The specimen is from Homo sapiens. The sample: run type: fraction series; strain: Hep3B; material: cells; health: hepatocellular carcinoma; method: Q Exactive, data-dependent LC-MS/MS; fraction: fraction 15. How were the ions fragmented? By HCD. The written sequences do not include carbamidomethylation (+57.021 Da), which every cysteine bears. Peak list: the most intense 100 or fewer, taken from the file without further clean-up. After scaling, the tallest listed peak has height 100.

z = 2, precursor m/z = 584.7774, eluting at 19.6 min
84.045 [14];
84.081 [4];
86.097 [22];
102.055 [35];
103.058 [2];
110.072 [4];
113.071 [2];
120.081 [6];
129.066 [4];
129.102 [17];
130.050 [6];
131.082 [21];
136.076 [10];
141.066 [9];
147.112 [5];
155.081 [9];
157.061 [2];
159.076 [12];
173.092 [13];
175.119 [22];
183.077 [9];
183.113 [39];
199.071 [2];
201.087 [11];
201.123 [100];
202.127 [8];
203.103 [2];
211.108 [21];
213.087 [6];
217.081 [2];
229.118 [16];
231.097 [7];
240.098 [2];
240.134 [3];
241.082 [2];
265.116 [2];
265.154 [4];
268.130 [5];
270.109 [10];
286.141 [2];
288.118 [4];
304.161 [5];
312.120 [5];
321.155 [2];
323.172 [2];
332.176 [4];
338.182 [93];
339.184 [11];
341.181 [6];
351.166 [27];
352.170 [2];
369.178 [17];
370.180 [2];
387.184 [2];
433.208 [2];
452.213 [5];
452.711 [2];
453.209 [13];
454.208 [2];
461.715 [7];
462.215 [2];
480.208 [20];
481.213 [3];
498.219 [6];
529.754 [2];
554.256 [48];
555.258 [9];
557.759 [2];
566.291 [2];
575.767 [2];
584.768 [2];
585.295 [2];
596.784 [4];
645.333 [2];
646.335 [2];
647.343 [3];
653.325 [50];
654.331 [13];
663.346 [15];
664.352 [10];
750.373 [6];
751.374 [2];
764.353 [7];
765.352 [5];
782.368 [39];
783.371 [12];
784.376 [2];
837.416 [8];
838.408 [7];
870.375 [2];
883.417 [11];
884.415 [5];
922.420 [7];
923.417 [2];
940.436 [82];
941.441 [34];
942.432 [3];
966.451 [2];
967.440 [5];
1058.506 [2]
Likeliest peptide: EVGTEVTDYR, confident
Modifications: none | Chemical formula: C49H77N13O20 | Error: -0.5 ppm | Share of listed intensity explained: 71% | Bonds covered: 8 of 9 | Species: Homo sapiens | Observed mass: 1167.540 Da | Residues whose order the peaks leave open: E1-V2
Interpreted peaks: 201.123 is a2, 338.182 is y2, 940.436 is y8, 653.325 is y5, 554.256 is y4, 782.368 is y6, 102.055 is a1, 941.441 is y8 iso1, 175.119 is y1, 211.108 is b2-H2O, 131.082 is internal-GT-CO, 369.178 is b4-H2O, 229.118 is b2, 84.045 is immonium E-H2O, 654.331 is y5 iso1, 453.209 is y3, 159.076 is internal-GT, 783.371 is y6 iso1, 339.184 is y2 iso1, 883.417 is y7, 136.076 is immonium Y, 270.109 is internal-GTE-H2O, 555.258 is y4 iso1, 141.066 is internal-GT-H2O, 202.127 is a2 iso1, 922.420 is y8-H2O, 231.097 is internal-TE, 461.715 is y8-H2O 2+, 764.353 is y6-H2O, 498.219 is b5-H2O, 213.087 is internal-TE-H2O, 268.130 is b3-H2O, 765.352 is y6-H2O iso1, 884.415 is y7 iso1, 288.118 is internal-GTE, 923.417 is y8-H2O iso1, 199.071 is internal-TD-H2O, 387.184 is b4, 286.141 is b3, 203.103 is internal-TE-CO, 575.767 is prec-H2O 2+, 103.058 is a1 iso1, 462.215 is y8-H2O 2+ iso1, 370.180 is b4-H2O iso1, 217.081 is internal-TD, 433.208 is y7-H2O 2+, 784.376 is y6 iso2, 321.155 is y2-NH3